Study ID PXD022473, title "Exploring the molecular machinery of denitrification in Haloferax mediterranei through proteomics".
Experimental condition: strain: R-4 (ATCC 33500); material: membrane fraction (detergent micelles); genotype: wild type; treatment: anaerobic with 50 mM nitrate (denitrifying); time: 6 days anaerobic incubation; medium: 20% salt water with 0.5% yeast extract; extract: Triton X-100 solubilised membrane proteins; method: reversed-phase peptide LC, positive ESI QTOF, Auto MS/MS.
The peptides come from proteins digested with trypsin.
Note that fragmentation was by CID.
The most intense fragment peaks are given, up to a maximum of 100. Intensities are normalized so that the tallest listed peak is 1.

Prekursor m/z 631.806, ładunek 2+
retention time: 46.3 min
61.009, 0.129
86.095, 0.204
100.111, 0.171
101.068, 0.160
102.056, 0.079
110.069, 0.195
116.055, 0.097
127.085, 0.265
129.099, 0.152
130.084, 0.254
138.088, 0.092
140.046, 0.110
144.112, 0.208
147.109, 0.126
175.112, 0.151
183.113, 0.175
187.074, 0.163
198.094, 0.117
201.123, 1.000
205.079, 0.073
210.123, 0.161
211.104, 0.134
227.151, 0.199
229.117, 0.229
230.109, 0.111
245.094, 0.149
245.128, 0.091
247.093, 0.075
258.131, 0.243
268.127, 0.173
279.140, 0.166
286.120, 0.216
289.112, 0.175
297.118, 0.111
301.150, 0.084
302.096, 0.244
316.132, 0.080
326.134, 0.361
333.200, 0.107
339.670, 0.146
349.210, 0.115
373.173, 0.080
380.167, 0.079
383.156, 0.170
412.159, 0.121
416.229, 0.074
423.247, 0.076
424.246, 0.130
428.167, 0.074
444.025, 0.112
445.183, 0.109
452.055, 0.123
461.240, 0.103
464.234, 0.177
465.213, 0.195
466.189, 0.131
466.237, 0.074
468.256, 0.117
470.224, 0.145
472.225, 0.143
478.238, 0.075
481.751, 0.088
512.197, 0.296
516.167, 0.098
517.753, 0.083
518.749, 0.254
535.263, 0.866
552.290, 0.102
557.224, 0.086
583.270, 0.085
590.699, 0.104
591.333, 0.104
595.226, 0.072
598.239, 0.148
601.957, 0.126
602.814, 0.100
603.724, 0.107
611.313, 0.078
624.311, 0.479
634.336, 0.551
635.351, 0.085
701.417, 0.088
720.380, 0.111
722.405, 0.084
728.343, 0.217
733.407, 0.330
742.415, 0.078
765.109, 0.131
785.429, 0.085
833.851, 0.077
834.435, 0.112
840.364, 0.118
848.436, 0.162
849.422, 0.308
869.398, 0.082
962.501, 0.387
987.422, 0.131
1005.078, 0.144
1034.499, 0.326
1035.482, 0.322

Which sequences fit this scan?
EVDADVVAMGTR (99%)

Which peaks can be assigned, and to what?
102.056 a1 | 201.123 a2 | 211.104 b2-H2O | 229.117 b2 | 326.134 b3-H2O | 464.234 y4 | 512.197 b5-H2O | 517.753 y10²⁺ | 535.263 y5 | 634.336 y6 | 728.343 b7 | 733.407 y7 | 848.436 y8 | 1034.499 y10

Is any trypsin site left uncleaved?
Zero missed sites.

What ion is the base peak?
Ion a2 is the peak at m/z 201.123: the first 2 residues (EV), charge 1+, minus CO.

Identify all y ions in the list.
y4, y5, y6, y7, y8 and y10.

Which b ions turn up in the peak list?
b2 and b7.